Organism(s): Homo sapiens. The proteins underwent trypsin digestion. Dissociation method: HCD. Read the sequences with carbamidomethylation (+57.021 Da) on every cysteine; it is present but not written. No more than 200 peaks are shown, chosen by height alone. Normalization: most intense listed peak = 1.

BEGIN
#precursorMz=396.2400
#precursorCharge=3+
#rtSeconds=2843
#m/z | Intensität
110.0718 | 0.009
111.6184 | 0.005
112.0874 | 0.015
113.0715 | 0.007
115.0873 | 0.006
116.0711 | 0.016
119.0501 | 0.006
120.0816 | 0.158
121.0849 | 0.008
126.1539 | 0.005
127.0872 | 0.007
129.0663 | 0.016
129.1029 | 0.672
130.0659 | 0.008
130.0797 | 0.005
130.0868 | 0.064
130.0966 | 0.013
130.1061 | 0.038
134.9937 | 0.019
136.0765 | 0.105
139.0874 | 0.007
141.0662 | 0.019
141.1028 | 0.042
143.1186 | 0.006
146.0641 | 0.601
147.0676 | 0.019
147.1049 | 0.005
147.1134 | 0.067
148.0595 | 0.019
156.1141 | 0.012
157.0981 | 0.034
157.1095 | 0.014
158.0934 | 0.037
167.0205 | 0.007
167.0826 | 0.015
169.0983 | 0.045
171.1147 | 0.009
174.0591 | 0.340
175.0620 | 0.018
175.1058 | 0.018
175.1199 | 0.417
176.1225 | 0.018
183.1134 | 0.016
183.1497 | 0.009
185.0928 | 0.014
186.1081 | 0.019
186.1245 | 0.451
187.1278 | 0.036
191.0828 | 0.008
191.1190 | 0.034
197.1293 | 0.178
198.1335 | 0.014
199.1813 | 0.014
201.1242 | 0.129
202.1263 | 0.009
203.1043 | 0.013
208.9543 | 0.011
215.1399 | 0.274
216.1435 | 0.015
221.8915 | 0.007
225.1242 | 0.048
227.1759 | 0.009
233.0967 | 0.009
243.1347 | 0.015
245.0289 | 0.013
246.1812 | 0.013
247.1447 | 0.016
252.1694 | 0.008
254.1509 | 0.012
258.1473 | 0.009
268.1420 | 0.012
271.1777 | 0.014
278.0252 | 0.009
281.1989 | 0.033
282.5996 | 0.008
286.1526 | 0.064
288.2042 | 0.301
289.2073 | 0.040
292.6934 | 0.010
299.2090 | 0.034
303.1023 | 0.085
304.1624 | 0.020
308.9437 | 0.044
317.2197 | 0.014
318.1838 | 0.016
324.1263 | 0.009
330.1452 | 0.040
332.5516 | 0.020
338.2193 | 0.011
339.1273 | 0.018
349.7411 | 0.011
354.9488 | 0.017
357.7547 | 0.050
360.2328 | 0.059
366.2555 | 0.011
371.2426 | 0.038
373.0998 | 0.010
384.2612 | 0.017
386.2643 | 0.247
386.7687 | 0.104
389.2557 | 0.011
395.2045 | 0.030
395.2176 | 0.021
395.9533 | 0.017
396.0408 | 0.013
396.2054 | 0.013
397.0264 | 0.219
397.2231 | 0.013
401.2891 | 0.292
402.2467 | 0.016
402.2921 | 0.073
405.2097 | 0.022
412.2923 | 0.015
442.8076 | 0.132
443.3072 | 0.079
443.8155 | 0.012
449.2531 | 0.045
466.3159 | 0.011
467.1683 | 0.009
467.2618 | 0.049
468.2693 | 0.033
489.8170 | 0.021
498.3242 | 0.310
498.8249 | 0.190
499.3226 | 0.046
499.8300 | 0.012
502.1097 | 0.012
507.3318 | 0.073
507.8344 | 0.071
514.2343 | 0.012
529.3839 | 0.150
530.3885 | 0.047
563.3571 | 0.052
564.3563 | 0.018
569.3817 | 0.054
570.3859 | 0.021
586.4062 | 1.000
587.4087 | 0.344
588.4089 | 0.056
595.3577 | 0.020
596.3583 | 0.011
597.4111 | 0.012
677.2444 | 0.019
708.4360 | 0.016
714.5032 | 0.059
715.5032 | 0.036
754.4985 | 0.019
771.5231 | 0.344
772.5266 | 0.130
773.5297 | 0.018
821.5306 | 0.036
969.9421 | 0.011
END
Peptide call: [Acetyl]-MELGKGKLLR
Match confidence: firm, 99%
Calculated mass: 1185.6904 Da
Error: +6.6 ppm
Protein match: WD repeat and coiled-coil-containing protein (WDCP, Q9H6R7)
Position in protein: 1-10
Protein's organism: Homo sapiens
Precursor neutral mass: 1185.698 Da
Order not fixed by the main ion series: none
Peak identities: 175.1199 = y1, 288.2042 = y2, 401.2891 = y3, 529.3839 = y4, 586.4062 = y5, 714.5032 = y6, 357.7547 = y6++, 771.5231 = y7, 386.2643 = y7++, 442.8076 = y8++, 507.3318 = y9++, 174.0591 = b1, 303.1023 = b2, 157.1095 = y1-H2O, 158.0934 = y1-NH3, 271.1777 = y2-NH3, 384.2612 = y3-NH3, 569.3817 = y5-NH3, 754.4985 = y7-NH3, 498.3242 = y9-H2O++, 146.0641 = a1, 143.1186 = internal LG-CO, 171.1147 = internal LG, 186.1245 = internal GK, 199.1813 = internal LL-CO, 215.1399 = internal EL-CO, 225.1242 = internal EL-H2O, 227.1759 = internal LL, 243.1347 = internal EL, 299.2090 = internal LGK, 371.2426 = internal GKGK, 412.2923 = internal GKLL, 112.0874 = imm R-NH3, 147.0676 = a1 13C, 175.0620 = b1 13C, 176.1225 = y1 13C, 187.1278 = internal GK 13C, 216.1435 = internal EL-CO 13C, 289.2073 = y2 13C, 386.7687 = y7++ 13C, 402.2921 = y3 13C, 443.3072 = y8++ 13C, 498.8249 = y9-H2O++ 13C, 499.3226 = y9-H2O++ 13C2, 507.8344 = y9++ 13C, 530.3885 = y4 13C, 570.3859 = y5-NH3 13C, 587.4087 = y5 13C, 588.4089 = y5 13C2, 715.5032 = y6 13C, 772.5266 = y7 13C, 773.5297 = y7 13C2